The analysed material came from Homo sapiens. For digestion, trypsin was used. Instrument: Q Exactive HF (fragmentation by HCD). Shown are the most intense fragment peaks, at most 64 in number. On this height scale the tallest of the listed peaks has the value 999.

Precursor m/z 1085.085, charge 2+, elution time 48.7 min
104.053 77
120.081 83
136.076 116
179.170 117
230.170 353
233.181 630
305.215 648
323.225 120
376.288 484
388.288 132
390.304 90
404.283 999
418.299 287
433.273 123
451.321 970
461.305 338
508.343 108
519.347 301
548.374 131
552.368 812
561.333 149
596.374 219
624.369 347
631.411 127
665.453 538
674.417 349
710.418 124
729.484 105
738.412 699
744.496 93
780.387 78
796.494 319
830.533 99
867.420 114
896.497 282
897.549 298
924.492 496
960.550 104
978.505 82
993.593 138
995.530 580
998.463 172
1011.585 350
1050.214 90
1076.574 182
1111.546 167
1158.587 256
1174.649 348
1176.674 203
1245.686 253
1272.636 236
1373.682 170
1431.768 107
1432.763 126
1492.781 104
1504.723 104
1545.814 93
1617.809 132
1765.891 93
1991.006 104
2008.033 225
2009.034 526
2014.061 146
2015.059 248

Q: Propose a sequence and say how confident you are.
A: (tmtpro)-VGYNWAYNTMLTK(tmtpro)
P(correct): 0.99

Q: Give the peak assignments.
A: 451.321 y1, 552.368 y2, 665.453 y3, 796.494 y4, 897.549 y5, 1011.585 y6, 1174.649 y7, 1245.686 y8, 1431.768 y9, 1545.814 y10, 1765.891 y12, 404.283 b1, 461.305 b2, 624.369 b3, 738.412 b4, 924.492 b5, 995.530 b6, 1158.587 b7, 1272.636 b8, 1373.682 b9, 1504.723 b10, 1617.809 b11, 978.505 b6-NH3, 376.288 a1, 596.374 a3, 710.418 a4, 896.497 a5, 1076.574 parent-NH3++, 104.053 immonium M, 136.076 immonium Y, 305.215 tag ion, 1432.763 y9 13C

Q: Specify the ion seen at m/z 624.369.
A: m/z 624.369 = b3; the first 3 residues (VGY), charge 1+.